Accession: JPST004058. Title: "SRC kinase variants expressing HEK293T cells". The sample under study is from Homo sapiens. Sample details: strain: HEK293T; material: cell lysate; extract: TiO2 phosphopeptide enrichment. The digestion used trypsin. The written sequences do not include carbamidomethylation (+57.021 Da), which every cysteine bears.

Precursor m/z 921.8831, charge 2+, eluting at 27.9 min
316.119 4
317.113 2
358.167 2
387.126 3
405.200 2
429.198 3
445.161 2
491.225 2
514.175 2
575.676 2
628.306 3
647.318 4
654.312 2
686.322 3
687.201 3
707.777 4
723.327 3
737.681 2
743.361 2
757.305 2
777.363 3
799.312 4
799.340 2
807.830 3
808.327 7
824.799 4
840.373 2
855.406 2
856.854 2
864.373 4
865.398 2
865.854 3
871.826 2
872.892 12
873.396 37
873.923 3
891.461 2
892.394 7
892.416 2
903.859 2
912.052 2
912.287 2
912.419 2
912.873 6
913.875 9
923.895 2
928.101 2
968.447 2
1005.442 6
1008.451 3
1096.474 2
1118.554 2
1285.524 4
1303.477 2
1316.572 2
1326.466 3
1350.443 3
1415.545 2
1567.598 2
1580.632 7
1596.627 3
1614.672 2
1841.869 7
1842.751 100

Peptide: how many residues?
15 residues.

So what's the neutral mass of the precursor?
Mass (neutral) 1841.752 Da, computed as (m/z − 1.00728) × 2.

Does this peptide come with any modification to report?
Yes, it bears phosphorylation on S6.

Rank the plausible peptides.
- IDEAES[+79.9663]LNDEELEEK, secure

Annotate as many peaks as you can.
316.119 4 ?
317.113 2 ?
358.167 2 b3
387.126 3 ?
405.200 2 y3
429.198 3 b4
445.161 2 internal-DEAE
491.225 2 ?
514.175 2 ?
575.676 2 ?
628.306 3 ?
647.318 4 y5
654.312 2 ?
686.322 3 ?
687.201 3 ?
707.777 4 y11^2
723.327 3 ?
737.681 2 ?
743.361 2 ?
757.305 2 ?
777.363 3 ?
799.312 4 y13-NH3^2
799.340 2 ?
807.830 3 y13^2
808.327 7 ?
824.799 4 ?
840.373 2 ?
855.406 2 ?
856.854 2 ?
864.373 4 ?
865.398 2 ?
865.854 3 ?
871.826 2 ?
872.892 12 precursor-H3PO4^2
873.396 37 y7-H2O
873.923 3 ?
891.461 2 ?
892.394 7 ?
892.416 2 ?
903.859 2 ?
912.052 2 ?
912.287 2 ?
912.419 2 ?
912.873 6 precursor-H2O^2
913.875 9 ?
923.895 2 ?
928.101 2 ?
968.447 2 ?
1005.442 6 y8
1008.451 3 ?
1096.474 2 ?
1118.554 2 ?
1285.524 4 y10
1303.477 2 ?
1316.572 2 y11-H3PO4
1326.466 3 ?
1350.443 3 ?
1415.545 2 ?
1567.598 2 b13
1580.632 7 ?
1596.627 3 y13-H2O
1614.672 2 y13
1841.869 7 ?
1842.751 100 precursor

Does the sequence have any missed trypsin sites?
Zero missed sites.

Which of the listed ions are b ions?
b3, b4 and b13.